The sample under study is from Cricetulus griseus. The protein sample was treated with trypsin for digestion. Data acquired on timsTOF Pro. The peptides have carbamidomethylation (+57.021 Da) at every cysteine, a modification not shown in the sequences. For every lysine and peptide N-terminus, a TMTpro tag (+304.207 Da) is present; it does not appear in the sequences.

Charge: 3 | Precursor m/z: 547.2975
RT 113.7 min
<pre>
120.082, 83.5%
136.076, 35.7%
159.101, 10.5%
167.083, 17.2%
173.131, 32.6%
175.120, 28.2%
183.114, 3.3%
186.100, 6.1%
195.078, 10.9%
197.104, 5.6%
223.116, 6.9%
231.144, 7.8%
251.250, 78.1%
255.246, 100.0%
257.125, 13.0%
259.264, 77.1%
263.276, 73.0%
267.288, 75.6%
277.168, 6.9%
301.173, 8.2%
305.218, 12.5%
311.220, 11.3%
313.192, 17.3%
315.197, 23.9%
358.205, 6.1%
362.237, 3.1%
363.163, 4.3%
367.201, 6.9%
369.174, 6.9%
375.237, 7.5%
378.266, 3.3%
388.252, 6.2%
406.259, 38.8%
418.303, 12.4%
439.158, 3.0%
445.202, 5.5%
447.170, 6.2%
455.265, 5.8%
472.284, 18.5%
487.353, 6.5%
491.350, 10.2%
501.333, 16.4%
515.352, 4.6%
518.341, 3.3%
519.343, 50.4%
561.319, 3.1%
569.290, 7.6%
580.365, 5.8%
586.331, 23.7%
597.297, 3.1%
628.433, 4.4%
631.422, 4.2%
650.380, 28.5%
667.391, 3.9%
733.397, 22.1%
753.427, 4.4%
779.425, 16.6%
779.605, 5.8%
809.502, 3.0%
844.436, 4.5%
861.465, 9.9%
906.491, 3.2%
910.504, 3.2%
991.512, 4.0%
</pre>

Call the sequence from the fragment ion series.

From precursor m/z 547.2975 and charge 3+, the neutral mass comes to 1638.871 Da.

y ions, from the C-terminus, starting at water plus a proton (19.018):
y1 175.120: +156.102 = R
y3 375.237: +200.117 = possibly L/I + S, or T + V
y4 472.284: +97.047 = P
y5 586.331: +114.047 = N
y6 733.397: +147.066 = F
y7 861.465: +128.068 = Q
The gap from the last y ion to the whole peptide (MH+) is 778.41, which corresponds to a gap, not read here

Series: b; read from: N-terminus; start: a proton (1.007):
b1 406.259: +405.252 = T with the terminal +304.21
b2 519.343: +113.084 = L/I
b3 650.380: +131.037 = M
b4 779.425: +129.045 = E

What the steps support is TLMEQFNP(200.117 Da)R; they leave the rest open. Any L could be I.

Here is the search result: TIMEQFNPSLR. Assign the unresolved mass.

200.117: SL, 200.116 by calculation
The whole peptide comes to 1638.872 Da, against 1638.871 measured.

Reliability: almost certain, 99%
Peak assignments: 120.082 -> imm F, 175.120 -> y1, 358.205 -> y3-NH3, 367.201 -> y6++, 375.237 -> y3, 378.266 -> a1, 406.259 -> b1, 455.265 -> y4-NH3, 472.284 -> y4, 491.350 -> a2, 501.333 -> b2-H2O, 519.343 -> b2, 586.331 -> y5, 650.380 -> b3, 733.397 -> y6, 779.425 -> b4, 844.436 -> y7-NH3, 861.465 -> y7